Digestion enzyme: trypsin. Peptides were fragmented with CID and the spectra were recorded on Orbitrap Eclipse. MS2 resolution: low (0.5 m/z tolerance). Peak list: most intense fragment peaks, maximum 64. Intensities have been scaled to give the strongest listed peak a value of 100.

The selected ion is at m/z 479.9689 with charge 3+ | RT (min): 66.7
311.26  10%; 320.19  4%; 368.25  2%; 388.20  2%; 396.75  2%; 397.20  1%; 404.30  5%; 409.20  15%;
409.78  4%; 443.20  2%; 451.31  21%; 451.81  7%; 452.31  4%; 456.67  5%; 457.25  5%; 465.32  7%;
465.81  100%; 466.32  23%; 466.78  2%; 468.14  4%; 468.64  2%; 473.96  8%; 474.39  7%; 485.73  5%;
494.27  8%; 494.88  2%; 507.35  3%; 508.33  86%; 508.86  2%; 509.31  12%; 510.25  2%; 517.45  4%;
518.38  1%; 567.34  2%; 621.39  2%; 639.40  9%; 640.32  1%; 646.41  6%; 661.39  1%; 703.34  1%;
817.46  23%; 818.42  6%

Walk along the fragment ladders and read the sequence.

The precursor ion (m/z 479.9689, charge 3+) has a neutral mass of 1436.885 Da.

y ladder (C-terminus first), start = water + proton (19.018):
y1 451.31: +432.29 = K(+304.21)
y2 508.33: +57.02 = G
y3 621.39: +113.06 = L/I
Spacing between the final y ion and MH+: 816.50 = a gap of unknown composition

With a proton (1.007) as the starting point, the b ladder from the N-terminus reads:
b1 404.30: +403.29 = V with the terminal +304.21
b2 517.45: +113.15 = L/I
b3 646.41: +128.96 = E
b5 817.46: +171.05 = a gap that fits G + N (order open)
Taking water and the last b ion from MH+ leaves 602.42 = a gap of unknown composition

What the steps support is [TMTpro]-VLE[171.05]LGK[TMTpro]; they leave the rest open. Each L may be isoleucine.

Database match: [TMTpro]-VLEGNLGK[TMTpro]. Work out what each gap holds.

Gap 171.05 -> GN (171.064)
Whole peptide: calculated 1436.885 Da, measured 1436.885.

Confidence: 99%
Assignments: y1 (451.31), y2 (508.33), y3 (621.39), y3²⁺ (311.26), y5²⁺ (396.75), b1 (404.30), b2 (517.45), b3 (646.41), b5 (817.46), b5²⁺ (409.20), b6²⁺ (465.81), b7²⁺ (494.27), y7-H2O²⁺ (508.86), precursor-H2O³⁺ (473.96), b2+i (518.38), b5+i (818.42)